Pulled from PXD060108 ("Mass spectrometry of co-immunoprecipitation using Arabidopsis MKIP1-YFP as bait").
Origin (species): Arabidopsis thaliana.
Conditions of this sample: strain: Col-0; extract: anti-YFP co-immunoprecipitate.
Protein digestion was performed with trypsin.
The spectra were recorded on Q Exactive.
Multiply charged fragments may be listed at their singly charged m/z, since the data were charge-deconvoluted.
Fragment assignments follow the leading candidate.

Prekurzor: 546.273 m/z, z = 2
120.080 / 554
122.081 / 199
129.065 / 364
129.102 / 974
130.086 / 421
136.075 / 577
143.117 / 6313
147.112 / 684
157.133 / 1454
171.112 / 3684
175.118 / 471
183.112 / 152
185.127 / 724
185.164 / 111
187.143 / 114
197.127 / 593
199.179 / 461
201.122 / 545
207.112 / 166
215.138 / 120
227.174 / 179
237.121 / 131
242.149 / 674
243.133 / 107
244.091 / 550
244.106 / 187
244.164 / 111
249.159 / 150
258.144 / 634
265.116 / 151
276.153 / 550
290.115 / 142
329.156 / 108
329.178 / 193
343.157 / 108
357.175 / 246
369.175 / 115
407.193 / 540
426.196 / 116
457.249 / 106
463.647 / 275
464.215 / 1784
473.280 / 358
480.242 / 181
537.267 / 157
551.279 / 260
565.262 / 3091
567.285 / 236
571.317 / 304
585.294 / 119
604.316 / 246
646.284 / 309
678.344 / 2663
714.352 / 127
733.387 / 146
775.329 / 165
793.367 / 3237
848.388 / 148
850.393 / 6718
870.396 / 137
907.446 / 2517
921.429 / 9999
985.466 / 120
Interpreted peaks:
m/z 147.112: y1 +K
m/z 276.153: y2 +E
m/z 407.193: y3 +M
m/z 464.215: y4 +G
m/z 565.262: y5 +T
m/z 678.344: y6 +I
m/z 793.367: y7 +D
m/z 850.393: y8 +G
m/z 921.429: y9 +A
m/z 171.112: b2 +GL
m/z 242.149: b3 +A
m/z 129.102: y1-H2O
m/z 130.086: y1-NH3
m/z 258.144: y2-H2O
m/z 143.117: a2
m/z 537.267: precursor-H2O 2+
m/z 129.065: internal AG
m/z 157.133: internal LA-CO
m/z 185.127: internal LA
m/z 187.143: internal IT-CO
m/z 197.127: internal IT-H2O
m/z 215.138: internal IT
m/z 244.091: internal AGD
m/z 290.115: internal TGM
m/z 357.175: internal LAGD
Proposed peptide: GLAGDITGMEK
How sure: firm
PTMs: none; Elemental formula: C45H78N12O17S; Monoisotopic mass: 1090.5329 Da; Matched intensity: 81%; Bonds covered: 9 of 10; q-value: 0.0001; Observed mass: 1090.531 Da; Order not fixed by the main ion series: G1-L2